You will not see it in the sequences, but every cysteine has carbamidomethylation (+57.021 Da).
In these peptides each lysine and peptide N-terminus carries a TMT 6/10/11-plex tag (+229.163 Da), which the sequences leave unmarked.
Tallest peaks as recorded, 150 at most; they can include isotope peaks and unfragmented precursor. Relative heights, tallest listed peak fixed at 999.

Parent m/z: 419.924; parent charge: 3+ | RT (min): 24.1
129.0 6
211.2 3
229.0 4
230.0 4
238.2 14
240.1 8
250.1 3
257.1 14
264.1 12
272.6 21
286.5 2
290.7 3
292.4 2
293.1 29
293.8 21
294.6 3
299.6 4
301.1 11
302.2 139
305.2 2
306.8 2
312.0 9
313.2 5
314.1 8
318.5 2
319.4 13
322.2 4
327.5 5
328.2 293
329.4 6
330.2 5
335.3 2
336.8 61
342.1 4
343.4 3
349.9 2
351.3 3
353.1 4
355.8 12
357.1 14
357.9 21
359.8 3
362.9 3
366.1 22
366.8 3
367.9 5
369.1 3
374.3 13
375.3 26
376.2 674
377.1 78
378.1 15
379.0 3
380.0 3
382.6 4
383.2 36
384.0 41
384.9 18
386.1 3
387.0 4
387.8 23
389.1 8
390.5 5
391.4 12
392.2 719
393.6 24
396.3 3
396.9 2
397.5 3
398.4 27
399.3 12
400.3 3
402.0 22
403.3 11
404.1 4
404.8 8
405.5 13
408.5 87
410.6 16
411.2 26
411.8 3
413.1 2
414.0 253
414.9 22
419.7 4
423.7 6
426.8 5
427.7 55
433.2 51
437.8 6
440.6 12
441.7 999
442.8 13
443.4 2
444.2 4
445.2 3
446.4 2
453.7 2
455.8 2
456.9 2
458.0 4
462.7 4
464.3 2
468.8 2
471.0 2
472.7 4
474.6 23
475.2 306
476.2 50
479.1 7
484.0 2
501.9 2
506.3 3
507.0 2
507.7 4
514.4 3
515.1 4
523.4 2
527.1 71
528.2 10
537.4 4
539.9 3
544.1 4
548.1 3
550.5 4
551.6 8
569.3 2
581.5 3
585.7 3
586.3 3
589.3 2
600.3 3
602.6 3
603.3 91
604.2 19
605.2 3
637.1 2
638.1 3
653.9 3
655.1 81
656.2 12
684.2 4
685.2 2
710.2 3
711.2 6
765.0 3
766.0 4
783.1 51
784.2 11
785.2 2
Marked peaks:
- y3^2, 302.2
- b4^2, 328.2
- y4^2, 366.1
- y1, 376.2
- y1 isotope, 377.1
- b5-H2O^2, 383.2
- b5^2, 392.2
- parent-H2O^3, 414.0
- b6^2, 441.7
- y2, 475.2
- y2 isotope, 476.2
- b3, 527.1
- b3 isotope, 528.2
- y3, 603.3
- y3 isotope, 604.2
- b4, 655.1
- b4 isotope, 656.2
Interpretation: APEQQVK, probability 0.99
Modified residues: only the fixed ones | Elemental formula: C50[13C]8H98N12[15N]2O16 | Bond coverage: 4 of 6 | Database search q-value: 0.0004 | From protein: Triple functional domain protein (Trio, Q0KL02) | Residues the ladder does not order: A1-E3

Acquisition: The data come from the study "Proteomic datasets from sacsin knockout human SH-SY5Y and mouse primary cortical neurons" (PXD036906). Species: Mus musculus. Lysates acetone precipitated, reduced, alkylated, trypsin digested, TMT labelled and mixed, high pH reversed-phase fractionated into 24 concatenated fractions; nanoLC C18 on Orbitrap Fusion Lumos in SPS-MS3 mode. Proteins were cut into peptides with trypsin. Dissociation method: CID. Low-resolution MS/MS; allow 0.5 m/z on fragment masses.